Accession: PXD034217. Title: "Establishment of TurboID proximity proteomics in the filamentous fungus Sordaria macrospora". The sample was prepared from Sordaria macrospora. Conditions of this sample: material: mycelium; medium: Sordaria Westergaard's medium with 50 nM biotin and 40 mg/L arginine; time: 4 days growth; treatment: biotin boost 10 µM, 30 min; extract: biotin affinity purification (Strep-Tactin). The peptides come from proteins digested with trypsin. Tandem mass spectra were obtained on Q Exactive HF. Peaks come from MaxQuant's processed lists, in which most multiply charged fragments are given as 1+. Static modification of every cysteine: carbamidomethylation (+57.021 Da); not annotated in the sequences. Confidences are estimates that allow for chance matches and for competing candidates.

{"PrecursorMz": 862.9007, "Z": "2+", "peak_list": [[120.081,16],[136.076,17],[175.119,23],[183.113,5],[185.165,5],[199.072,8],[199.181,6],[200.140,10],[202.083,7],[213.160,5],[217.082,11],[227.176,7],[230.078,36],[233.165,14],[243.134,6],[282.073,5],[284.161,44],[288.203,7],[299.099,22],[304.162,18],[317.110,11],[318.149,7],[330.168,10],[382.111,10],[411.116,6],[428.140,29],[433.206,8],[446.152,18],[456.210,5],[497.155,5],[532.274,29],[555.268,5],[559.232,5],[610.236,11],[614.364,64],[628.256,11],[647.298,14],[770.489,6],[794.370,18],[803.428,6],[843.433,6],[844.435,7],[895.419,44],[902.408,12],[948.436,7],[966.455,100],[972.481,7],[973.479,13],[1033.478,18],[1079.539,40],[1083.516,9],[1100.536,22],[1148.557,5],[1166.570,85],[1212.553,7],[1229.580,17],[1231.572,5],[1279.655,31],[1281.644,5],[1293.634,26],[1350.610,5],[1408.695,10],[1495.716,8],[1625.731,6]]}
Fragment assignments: y1 +R (175.119), y2 +E (304.162), y3 +E (433.206), y4 +V (532.274), y5 +D (647.298), y6 +F (794.370), y7 +T (895.419), y8 +A (966.455), y9 +I (1079.539), y10 +S (1166.570), y11 +L (1279.655), y12 +E (1408.695), b2 +ND (230.078), b3 +S (317.110), b4 +E (446.152), b5 +L (559.232), y8-H2O (948.436), y10-H2O (1148.557), b3-H2O (299.099), b4-H2O (428.140), b6-H2O (628.256), a2 (202.083), int(SE-H2O) (199.072), int(SE) (217.082), int(EL) (243.134), int(SEL) (330.168), immonium F (120.081)
Rank 1: NDSELSIATFDVEER, 0.99
Mass error: -1.9 ppm; Matched intensity: 59%; From protein: Nitrite reductase [NAD(P)H] (SMACR_03842, A0A8S9A529); Species: Sordaria macrospora; Measured neutral mass: 1723.787 Da